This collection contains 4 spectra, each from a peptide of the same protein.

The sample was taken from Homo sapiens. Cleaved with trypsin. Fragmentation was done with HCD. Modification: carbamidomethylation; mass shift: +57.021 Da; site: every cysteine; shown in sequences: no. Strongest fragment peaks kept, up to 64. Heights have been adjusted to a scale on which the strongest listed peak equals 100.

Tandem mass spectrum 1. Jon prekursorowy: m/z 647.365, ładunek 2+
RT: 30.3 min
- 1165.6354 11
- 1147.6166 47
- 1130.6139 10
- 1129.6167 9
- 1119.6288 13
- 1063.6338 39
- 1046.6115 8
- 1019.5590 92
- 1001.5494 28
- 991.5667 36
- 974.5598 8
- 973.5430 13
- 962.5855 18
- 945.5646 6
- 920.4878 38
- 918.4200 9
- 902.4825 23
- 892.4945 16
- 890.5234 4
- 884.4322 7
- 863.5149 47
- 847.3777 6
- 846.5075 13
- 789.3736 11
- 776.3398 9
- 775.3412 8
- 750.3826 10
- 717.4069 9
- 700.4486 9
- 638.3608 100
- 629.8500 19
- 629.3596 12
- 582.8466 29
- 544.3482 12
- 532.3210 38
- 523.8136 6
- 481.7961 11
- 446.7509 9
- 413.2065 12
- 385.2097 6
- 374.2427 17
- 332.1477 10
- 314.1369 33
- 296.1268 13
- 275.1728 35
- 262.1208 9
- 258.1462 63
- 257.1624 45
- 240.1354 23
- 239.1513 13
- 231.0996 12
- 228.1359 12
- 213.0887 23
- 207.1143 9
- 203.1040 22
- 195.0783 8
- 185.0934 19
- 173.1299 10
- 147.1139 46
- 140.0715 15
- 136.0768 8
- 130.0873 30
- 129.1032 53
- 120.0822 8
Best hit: ETTVYRGLVQK (high, 99%)
Peak labels: 147.1139 y1, 275.1728 y2, 374.2427 y3, 544.3482 y5, 700.4486 y6, 863.5149 y7, 962.5855 y8, 481.7961 y8²⁺, 1063.6338 y9, 532.3210 y9²⁺, 582.8466 y10²⁺, 231.0996 b2, 332.1477 b3, 750.3826 b6, 920.4878 b8, 1019.5590 b9, 1147.6166 b10, 129.1032 y1-H2O, 130.0873 y1-NH3, 257.1624 y2-H2O, 258.1462 y2-NH3, 945.5646 y8-NH3, 1046.6115 y9-NH3, 213.0887 b2-H2O, 314.1369 b3-H2O, 413.2065 b4-H2O, 902.4825 b8-H2O, 1001.5494 b9-H2O, 1129.6167 b10-H2O, 203.1040 a2, 892.4945 a8, 991.5667 a9, 1119.6288 a10, 638.3608 precursor-H2O²⁺, 228.1359 int(VQ), 136.0768 imm(Y), 1130.6139 b10-H2O isotope

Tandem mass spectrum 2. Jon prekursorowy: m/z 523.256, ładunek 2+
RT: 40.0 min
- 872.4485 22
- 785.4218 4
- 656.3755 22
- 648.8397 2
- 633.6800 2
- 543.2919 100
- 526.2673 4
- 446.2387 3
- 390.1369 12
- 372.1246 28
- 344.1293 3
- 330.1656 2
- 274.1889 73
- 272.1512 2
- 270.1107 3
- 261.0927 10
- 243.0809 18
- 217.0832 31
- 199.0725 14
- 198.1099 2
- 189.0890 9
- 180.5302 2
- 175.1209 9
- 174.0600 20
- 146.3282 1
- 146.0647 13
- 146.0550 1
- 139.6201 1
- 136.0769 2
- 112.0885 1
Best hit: [+42.0106]-MSELPGDVR (high, 99%)
Peak labels: 175.1209 y1, 274.1889 y2, 446.2387 y4, 543.2919 y5, 272.1512 y5²⁺, 656.3755 y6, 785.4218 y7, 872.4485 y8, 174.0600 b1, 261.0927 b2, 390.1369 b3, 526.2673 y5-NH3, 243.0809 b2-H2O, 372.1246 b3-H2O, 146.0647 a1, 189.0890 int(SE-CO), 199.0725 int(SE-H2O), 217.0832 int(SE), 270.1107 int(PGD), 112.0885 imm(R-NH3)

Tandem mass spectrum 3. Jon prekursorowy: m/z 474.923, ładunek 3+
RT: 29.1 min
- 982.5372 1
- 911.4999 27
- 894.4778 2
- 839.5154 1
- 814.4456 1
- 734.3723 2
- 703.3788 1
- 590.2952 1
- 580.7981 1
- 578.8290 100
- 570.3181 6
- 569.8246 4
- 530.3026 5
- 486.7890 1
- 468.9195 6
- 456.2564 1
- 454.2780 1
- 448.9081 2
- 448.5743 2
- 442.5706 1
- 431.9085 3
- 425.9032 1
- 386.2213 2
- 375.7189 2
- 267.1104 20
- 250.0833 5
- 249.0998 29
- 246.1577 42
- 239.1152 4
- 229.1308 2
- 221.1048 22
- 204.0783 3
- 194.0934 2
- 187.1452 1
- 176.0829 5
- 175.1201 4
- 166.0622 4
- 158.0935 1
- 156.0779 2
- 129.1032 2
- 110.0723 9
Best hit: EHPSLRLQTDAR (high, 99%)
Peak labels: 175.1201 y1, 246.1577 y2, 590.2952 y5, 703.3788 y6, 486.7890 y8²⁺, 530.3026 y9²⁺, 578.8290 y10²⁺, 386.2213 y10³⁺, 431.9085 y11³⁺, 267.1104 b2, 158.0935 y1-NH3, 229.1308 y2-NH3, 569.8246 y10-H2O²⁺, 570.3181 y10-NH3²⁺, 249.0998 b2-H2O, 580.7981 b10-NH3²⁺, 239.1152 a2, 468.9195 precursor-H2O³⁺, 454.2780 int(PSLR), 110.0723 imm(H)

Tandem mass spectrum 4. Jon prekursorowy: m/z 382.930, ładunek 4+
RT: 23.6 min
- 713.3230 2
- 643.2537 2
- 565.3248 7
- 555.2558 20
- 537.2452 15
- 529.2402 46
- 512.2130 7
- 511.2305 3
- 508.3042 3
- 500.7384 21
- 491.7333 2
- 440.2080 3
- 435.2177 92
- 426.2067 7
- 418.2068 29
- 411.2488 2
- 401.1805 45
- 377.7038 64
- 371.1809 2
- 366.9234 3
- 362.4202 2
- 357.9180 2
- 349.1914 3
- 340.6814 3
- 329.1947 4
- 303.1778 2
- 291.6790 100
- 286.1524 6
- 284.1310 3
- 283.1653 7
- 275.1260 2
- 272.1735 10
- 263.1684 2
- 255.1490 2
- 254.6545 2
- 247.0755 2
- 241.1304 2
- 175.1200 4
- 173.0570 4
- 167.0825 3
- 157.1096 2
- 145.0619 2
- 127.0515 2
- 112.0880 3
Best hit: REDQMDGDGPRPR (high, 99%)
Peak labels: 175.1200 y1, 272.1735 y2, 263.1684 y4²⁺, 291.6790 y5²⁺, 349.1914 y6²⁺, 377.7038 y7²⁺, 435.2177 y8²⁺, 500.7384 y9²⁺, 286.1524 b2, 401.1805 b3, 529.2402 b4, 157.1096 y1-H2O, 255.1490 y2-NH3, 411.2488 y3-NH3, 508.3042 y4-NH3, 254.6545 y4-NH3²⁺, 565.3248 y5-NH3, 283.1653 y5-NH3²⁺, 340.6814 y6-NH3²⁺, 491.7333 y9-H2O²⁺, 511.2305 b4-H2O, 512.2130 b4-NH3, 643.2537 b5-NH3, 145.0619 int(DG-CO), 173.0570 int(DG), 247.0755 int(MD), 112.0880 imm(R-NH3)

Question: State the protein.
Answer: Surfeit locus protein 2 (SURF2, Q15527).

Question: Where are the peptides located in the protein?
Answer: MSELPGDVR (1-9), EHPSLRLQTDAR (14-25), REDQMDGDGPRPR (135-147), ETTVYRGLVQK (216-226).

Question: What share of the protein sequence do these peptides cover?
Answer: 45 of 256 residues; coverage 18%.